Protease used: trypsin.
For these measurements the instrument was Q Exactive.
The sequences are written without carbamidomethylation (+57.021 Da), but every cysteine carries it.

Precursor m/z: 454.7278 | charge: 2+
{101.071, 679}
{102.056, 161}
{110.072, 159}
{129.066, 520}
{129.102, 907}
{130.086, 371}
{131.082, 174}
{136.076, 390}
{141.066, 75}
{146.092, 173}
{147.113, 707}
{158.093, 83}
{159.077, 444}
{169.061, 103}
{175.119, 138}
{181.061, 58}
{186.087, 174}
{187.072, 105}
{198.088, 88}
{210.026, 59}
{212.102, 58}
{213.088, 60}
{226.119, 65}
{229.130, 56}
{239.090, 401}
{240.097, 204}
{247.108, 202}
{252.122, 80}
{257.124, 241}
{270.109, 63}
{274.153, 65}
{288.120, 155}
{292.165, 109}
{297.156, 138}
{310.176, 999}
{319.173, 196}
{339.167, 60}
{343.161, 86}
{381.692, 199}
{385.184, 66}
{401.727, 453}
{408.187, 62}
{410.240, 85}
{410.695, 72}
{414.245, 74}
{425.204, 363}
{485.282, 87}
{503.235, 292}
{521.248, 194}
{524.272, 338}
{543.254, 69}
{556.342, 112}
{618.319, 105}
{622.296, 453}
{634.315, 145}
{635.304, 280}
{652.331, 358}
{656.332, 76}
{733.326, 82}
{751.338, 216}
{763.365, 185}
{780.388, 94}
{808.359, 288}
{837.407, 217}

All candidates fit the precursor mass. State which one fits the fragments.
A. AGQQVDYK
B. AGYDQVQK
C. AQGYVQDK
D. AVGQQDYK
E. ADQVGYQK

Selected: A, AGQQVDYK.

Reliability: 99%
Explained peaks: 147.11 -> y(1) +K, 310.18 -> y(2) +Y, 425.20 -> y(3) +D, 524.27 -> y(4) +V, 652.33 -> y(5) +Q, 780.39 -> y(6) +Q, 837.41 -> y(7) +G, 129.07 -> b(2) +AG, 257.12 -> b(3) +Q, 385.18 -> b(4) +Q, 129.10 -> y(1)-H2O, 130.09 -> y(1)-NH3, 292.17 -> y(2)-H2O, 634.32 -> y(5)-H2O, 635.30 -> y(5)-NH3, 763.37 -> y(6)-NH3, 381.69 -> y(6)-H2O(2+), 410.70 -> y(7)-NH3(2+), 240.10 -> b(3)-NH3, 101.07 -> a(2), 229.13 -> a(3), 158.09 -> internal GQ-CO, 186.09 -> internal GQ, 343.16 -> internal QVD, 136.08 -> Imm-Y